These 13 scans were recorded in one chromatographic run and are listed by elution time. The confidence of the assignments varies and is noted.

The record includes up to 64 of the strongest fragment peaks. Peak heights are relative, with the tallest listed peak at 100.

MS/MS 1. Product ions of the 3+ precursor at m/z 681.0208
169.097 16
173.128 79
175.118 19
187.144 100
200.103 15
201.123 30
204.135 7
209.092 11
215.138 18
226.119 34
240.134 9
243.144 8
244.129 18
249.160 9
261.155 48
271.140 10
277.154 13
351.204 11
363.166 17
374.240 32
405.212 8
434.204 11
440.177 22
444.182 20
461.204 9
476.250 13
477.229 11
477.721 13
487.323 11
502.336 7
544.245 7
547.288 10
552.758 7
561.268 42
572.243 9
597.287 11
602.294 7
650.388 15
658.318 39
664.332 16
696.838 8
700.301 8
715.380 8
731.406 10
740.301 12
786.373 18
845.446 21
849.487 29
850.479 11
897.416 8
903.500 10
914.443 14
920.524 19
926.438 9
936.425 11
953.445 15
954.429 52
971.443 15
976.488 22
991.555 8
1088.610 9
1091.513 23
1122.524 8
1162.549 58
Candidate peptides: no confident match

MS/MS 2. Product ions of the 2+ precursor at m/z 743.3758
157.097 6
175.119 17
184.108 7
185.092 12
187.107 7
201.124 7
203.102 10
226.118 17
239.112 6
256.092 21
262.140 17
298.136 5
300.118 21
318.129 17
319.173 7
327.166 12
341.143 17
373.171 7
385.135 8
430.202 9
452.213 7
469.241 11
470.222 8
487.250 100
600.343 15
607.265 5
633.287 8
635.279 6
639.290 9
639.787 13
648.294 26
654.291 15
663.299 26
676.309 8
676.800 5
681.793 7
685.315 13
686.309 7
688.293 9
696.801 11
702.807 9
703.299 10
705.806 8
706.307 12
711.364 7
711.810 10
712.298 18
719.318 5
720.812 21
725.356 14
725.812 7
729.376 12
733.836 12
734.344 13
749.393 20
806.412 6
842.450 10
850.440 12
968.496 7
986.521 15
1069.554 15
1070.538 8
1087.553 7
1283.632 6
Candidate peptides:
1. TTDVT[Dehydrated]GSIELPQDK (moderate, 75%)
2. TTDVTGS[Dehydrated]IELPQDK (very low, 15%)
3. something unlisted (very low, 10%)
Positional isomers that this scan does not fully resolve.
Annotation (best match):
mz,ion
185.09,b2-H2O
203.10,b2
262.14,y2
300.12,b3-H2O
318.13,b3
327.17,internal VT[Dehydrated]GS
341.14,internal PQD
373.17,y3-NH3
469.24,y4-H2O
470.22,y4-NH3
487.25,y4
600.34,y5
711.36,y6-H2O
729.38,y6
842.45,y7
968.50,y9-H2O
986.52,y9
1069.55,y10
1283.63,y12

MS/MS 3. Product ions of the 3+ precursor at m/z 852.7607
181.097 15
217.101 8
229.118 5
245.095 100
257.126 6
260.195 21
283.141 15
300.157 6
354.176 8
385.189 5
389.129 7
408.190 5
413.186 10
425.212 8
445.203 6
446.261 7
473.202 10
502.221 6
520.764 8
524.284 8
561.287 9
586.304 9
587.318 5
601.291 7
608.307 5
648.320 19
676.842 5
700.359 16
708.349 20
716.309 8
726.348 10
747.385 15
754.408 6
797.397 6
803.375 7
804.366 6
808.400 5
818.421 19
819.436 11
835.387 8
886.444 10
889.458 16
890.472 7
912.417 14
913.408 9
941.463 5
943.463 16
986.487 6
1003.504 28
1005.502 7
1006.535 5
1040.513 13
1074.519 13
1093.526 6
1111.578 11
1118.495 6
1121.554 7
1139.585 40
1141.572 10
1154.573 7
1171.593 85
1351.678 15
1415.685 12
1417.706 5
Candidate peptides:
1. VKN[Deamidated]GGSGVWGPVPM[Oxidation]PANAAVSDADLK selected as M+2 (high, 90%)
Annotation:
mz,ion
217.10,internal PM[Oxidation]-CO
229.12,internal DL
245.10,internal PM[Oxidation]
257.13,internal ANA
260.20,y2
283.14,internal PAN
300.16,internal ADL
354.18,internal PANA
389.13,internal SDAD
413.19,internal PM[Oxidation]PA
425.21,internal PANAA
446.26,y4
520.76,b11(2+)
524.28,internal PANAAV
561.29,y5
586.30,y12(2+)
601.29,b7
648.32,y6
700.36,b8
708.35,y14(2+)
747.39,y7
797.40,y16-H2O(2+)
818.42,y8
886.44,b9
889.46,y9
943.46,b10
986.49,y10-NH3
1003.50,y10
1040.51,b11
1121.55,b12-H2O
1139.59,b12
1154.57,y12-NH3
1171.59,y12
1351.68,y14-CH4SO
1415.69,y14

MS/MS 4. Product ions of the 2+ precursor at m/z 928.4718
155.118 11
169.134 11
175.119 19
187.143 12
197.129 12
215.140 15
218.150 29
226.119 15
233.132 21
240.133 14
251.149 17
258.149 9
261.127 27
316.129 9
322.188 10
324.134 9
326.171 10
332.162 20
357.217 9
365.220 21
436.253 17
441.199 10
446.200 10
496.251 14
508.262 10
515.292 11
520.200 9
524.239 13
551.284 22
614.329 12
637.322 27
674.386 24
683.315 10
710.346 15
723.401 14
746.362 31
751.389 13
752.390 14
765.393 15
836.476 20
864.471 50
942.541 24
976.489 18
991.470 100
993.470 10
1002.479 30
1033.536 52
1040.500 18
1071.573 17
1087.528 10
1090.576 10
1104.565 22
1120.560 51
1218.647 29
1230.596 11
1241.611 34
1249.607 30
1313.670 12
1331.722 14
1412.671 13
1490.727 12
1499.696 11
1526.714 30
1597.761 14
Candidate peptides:
1. KVEWAHLPEVDDAFAK selected as M+1 (very high, 99%)
Annotation:
mz,ion
218.15,y2
322.19,internal AHL
326.17,internal PEV
357.22,b3
365.22,y3
436.25,y4
441.20,internal PEVD
551.28,y5
614.33,b5
710.35,b12(2+)
751.39,b6
752.39,b6+i
836.48,a7
864.47,b7
991.47,y9
1087.53,y10-NH3
1090.58,b9
1104.57,y10
1241.61,y11
1490.73,b13

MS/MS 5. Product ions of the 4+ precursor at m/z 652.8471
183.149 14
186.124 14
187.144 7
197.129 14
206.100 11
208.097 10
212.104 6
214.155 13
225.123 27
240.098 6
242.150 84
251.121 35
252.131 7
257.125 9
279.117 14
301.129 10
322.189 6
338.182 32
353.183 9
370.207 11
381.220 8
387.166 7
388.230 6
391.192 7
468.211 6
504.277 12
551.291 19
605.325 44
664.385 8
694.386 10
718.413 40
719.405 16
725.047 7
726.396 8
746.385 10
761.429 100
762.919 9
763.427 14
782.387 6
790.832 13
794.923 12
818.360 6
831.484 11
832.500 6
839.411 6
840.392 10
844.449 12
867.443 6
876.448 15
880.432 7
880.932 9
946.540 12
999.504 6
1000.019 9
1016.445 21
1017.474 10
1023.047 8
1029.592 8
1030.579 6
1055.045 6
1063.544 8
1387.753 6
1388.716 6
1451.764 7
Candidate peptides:
1. LQLQQFVYHSGTLM[Oxidation]K[Carbamidomethyl]PIYAAAR (high, 90%)
Annotation:
mz,ion
214.16,a2
225.12,b2-NH3
242.15,b2
370.21,internal QLQ
381.22,y7(2+)
388.23,y4
551.29,y5
664.39,y6
694.39,y13-CH4SO(2+)
726.40,y13(2+)
761.43,y7
762.92,y14-CH4SO(2+)
763.43,y14-CH4SO(2+)+i
794.92,y14(2+)
844.45,y15-CH4SO(2+)
867.44,y15-H2O(2+)
876.45,y15(2+)
946.54,y8
999.50,y17(2+)
1055.05,y18-NH3(2+)
1063.54,y18(2+)
1451.76,y13

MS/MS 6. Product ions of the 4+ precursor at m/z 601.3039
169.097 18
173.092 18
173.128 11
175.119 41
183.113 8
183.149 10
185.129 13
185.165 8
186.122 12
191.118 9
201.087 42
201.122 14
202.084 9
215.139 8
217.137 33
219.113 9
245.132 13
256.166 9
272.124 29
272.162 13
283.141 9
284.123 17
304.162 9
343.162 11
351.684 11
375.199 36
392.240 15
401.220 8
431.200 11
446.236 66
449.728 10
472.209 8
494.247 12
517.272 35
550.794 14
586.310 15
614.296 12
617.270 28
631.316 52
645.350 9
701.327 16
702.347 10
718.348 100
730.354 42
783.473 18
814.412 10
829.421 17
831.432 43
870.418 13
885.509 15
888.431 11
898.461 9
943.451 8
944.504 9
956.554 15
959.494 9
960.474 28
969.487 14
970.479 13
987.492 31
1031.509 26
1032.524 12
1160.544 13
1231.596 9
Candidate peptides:
1. MNK[Carbamidomethyl]GELVSAIAAEAELSNAAAER (low, 55%)
2. [Carbamidomethyl]-MNKGELVSAIAAEAELSNAAAER (very low, 15%)
3. something unlisted (very low, 30%)
Positional isomers that this scan does not fully resolve.
Annotation (best match):
mz,ion
173.09,internal AE-CO
173.13,internal LS-CO
175.12,y1
183.11,internal LS-H2O
185.13,internal AI
201.09,internal AE
201.12,internal LS
202.08,internal SN
256.17,internal AIA
272.12,internal AAE
272.16,internal SAI
304.16,y2
343.16,internal AAEA
375.20,y3
446.24,y4
449.73,b8-H2O(2+)
494.25,b9(2+)
517.27,y5
550.79,b10(2+)
586.31,b11(2+)
617.27,b5
631.32,y6
701.33,y7-NH3
718.35,y7
730.35,b6
814.41,y8-NH3
829.42,b7
831.43,y8
943.45,y9-NH3
959.49,a9
960.47,y9
969.49,b9-H2O
987.49,b9
1031.51,y10
1160.54,y11
1231.60,y12

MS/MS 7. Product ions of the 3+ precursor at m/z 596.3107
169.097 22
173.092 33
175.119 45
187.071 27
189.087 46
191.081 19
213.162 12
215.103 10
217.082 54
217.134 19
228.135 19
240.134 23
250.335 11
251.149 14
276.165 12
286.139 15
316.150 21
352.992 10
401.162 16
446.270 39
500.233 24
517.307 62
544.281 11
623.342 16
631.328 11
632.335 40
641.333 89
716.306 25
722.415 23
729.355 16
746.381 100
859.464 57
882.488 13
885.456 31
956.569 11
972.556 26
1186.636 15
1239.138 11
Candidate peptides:
1. SEVGEVDVLINN[Deamidated]AGITR (very high, 98%)
Annotation:
mz,ion
175.12,y1
187.07,internal GE
189.09,a2
213.16,internal VL
215.10,internal VD
217.08,b2
228.14,internal IN
276.17,y2
286.14,internal EVG
316.15,b3
446.27,y4
517.31,y5
632.34,y6
716.31,b7
729.36,y7-NH3
746.38,y7
859.46,y8
972.56,y9
1186.64,y11

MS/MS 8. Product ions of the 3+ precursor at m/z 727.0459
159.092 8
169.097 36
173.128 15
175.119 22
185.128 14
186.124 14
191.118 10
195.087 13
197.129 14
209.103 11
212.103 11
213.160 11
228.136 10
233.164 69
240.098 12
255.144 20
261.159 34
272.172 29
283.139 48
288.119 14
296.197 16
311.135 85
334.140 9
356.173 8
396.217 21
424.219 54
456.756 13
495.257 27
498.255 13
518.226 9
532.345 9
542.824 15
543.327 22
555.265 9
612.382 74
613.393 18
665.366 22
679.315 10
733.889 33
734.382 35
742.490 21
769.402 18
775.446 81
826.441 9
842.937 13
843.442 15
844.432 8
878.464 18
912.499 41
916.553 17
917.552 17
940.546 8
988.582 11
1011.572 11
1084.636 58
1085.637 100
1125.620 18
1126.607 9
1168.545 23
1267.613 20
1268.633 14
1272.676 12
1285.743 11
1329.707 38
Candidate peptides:
1. [Glu->pyro-Glu]-EGAALAFAHGFNVHYGAVIPR (moderate, 75%)
2. something unlisted (very low, 25%)
Annotation:
mz,ion
175.12,y1
185.13,internal AL
195.09,internal HG
209.10,internal AH
212.10,a3
213.16,internal VI
228.14,internal GAV
240.10,b3
255.14,y2-NH3
272.17,y2
283.14,a4
311.14,b4
356.17,internal FAH
424.22,b5
456.76,y8(2+)
495.26,b6
612.38,y6
733.89,y13(2+)
769.40,y14(2+)
775.45,y7
842.94,y15(2+)
843.44,y15(2+)+i
878.46,y16(2+)
912.50,y8
1011.57,y9
1125.62,y10
1168.55,b12
1267.61,b13
1272.68,y11
1329.71,y12

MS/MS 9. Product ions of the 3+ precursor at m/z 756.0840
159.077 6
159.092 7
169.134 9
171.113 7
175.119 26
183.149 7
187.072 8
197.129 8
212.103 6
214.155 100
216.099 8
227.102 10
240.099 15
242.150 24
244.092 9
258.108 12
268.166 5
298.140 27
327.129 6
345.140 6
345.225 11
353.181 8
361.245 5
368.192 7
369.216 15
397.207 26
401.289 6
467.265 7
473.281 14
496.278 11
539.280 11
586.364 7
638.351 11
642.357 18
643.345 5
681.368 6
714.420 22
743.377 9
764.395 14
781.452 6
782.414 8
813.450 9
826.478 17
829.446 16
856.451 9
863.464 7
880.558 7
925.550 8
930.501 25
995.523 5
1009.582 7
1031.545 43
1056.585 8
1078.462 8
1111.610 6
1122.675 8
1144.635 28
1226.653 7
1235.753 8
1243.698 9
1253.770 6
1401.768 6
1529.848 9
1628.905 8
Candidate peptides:
1. [Carbamidomethyl]-ALPEAVVGAGTVLTTDQLQAVR (moderate, 65%)
2. something unlisted (very low, 35%)
Annotation:
mz,ion
159.08,internal GT
171.11,internal AV
175.12,y1
214.16,a2
216.10,internal DQ-CO
227.10,internal PE
242.15,b2
244.09,internal DQ
298.14,internal PEA
327.13,internal TDQ-H2O
345.14,internal TDQ
345.23,y3
397.21,internal PEAV
473.28,y4
496.28,internal PEAVV
539.28,b5
586.36,y5
638.35,b6
714.42,y6
829.45,y7
930.50,y8
1031.55,y9
1144.64,y10
1226.65,y11-NH3
1243.70,y11
1401.77,y13
1529.85,y15
1628.91,y16

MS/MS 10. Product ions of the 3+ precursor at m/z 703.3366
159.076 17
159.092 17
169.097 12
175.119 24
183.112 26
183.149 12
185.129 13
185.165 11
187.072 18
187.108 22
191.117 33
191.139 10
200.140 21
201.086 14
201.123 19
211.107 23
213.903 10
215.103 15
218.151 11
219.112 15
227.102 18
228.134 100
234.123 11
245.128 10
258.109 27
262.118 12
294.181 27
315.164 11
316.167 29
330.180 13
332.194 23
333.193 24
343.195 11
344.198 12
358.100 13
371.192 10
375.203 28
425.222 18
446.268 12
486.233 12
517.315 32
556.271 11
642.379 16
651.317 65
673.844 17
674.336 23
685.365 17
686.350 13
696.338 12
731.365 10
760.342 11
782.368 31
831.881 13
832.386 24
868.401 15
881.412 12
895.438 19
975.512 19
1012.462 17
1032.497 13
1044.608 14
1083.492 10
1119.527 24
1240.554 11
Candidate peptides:
1. LNFASGGN[Deamidated]GGISHLMPEMFK (high, 90%)
Annotation:
mz,ion
200.14,a2
211.11,b2-NH3
228.13,b2
294.18,y2
315.16,internal GGIS
375.20,b3
425.22,y3
651.32,y5
673.84,y12(2+)
782.37,y6
831.88,y16(2+)
832.39,y16(2+)+i
895.44,y7
1032.50,y8
1119.53,y9

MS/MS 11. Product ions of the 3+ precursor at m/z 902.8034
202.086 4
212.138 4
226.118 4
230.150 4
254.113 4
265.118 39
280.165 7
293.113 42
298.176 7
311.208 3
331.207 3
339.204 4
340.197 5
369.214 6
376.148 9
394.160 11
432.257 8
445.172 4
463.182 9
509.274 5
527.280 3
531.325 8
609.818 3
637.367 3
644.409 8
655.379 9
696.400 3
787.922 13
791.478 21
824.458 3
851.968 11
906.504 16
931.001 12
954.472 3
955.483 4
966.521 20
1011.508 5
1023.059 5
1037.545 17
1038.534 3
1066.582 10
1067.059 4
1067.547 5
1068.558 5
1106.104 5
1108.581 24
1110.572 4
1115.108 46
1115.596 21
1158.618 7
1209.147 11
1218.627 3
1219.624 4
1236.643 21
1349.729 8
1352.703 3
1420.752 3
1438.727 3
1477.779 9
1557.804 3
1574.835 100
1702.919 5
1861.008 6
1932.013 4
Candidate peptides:
1. APVAGATEKPSDSYVQSFARGLSVIR (very low, 20%)
2. AGVKPDQVSEVIMGQVLTAASGQN[Ammonia-loss]PAR (very low, 10%)
3. AGVKPDQVSEVIMGQ[Ammonia-loss]VLTAASGQNPAR (very low, 10%)
4. something unlisted (low, 60%)
Annotation (best match):
mz,ion
311.21,a4
339.20,b4
644.41,y6

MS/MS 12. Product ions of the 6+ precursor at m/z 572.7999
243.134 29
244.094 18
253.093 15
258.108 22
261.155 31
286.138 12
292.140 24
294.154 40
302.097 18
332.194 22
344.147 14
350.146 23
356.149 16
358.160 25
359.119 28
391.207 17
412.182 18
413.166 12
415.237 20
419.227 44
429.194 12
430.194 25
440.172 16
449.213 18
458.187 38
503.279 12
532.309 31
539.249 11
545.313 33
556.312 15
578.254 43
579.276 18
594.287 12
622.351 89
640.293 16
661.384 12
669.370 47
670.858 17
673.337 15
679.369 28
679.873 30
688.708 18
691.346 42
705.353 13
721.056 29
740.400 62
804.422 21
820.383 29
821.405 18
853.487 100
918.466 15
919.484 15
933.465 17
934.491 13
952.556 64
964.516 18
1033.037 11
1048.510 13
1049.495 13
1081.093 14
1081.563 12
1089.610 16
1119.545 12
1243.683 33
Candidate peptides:
1. DGEGVVTAADIELPHDVEIINPGHVIAHLSAGGK selected as M+1 (high, 85%)
2. something unlisted (very low, 15%)
Annotation:
mz,ion
243.13,internal IE
244.09,internal GEG
253.09,internal HD
258.11,internal AAD
261.16,y3
286.14,internal EGV
292.14,internal PGH
294.15,internal GHV
302.10,b3
332.19,y4
344.15,internal DVE
350.15,internal PHD
358.16,internal DIE
359.12,b4
391.21,internal PGHV
415.24,y13(3+)
419.23,y5
429.19,internal ADIE
430.19,a5
440.17,b5-H2O
449.21,internal PHDV
458.19,b5
532.31,y6
539.25,b6-H2O
545.31,y11(2+)
578.25,internal PHDVE
622.35,y13(2+)
640.29,b7-H2O
669.37,y7
670.86,y14-NH3(2+)
679.37,y14(2+)
679.87,y14(2+)+i
688.71,y20(3+)
721.06,y21(3+)
740.40,y8
853.49,y9
952.56,y10
1081.09,y21(2+)
1089.61,y11
1243.68,y13

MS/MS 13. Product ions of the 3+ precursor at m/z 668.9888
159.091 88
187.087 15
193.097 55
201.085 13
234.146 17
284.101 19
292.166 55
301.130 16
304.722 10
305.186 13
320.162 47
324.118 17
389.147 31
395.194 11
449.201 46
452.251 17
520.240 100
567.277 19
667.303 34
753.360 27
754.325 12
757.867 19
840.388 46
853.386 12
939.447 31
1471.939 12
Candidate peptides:
1. [Carbamidomethyl]-YVEAFWNVVSWDFASK (moderate, 75%)
2. something unlisted (very low, 25%)
Annotation:
mz,ion
159.09,imm(W)
193.10,a1
201.09,internal EA
234.15,y2
292.17,a2
301.13,internal WN
305.19,y3
320.16,b2
389.15,internal SWD
449.20,b3
452.25,y4
520.24,b4
567.28,y5
667.30,b5
753.36,y6
840.39,y7
853.39,b6
939.45,y8

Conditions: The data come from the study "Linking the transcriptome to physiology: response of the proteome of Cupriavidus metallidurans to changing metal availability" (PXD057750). The sample was sourced from Cupriavidus metallidurans CH34. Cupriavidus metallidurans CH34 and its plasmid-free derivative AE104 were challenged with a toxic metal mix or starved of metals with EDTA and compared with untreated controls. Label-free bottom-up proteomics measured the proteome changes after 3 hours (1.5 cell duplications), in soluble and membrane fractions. Sample details: medium: Tris-buffered mineral salt medium with sodium gluconate. Digestion enzyme: trypsin. Acquisition: HCD on Orbitrap Exploris 480.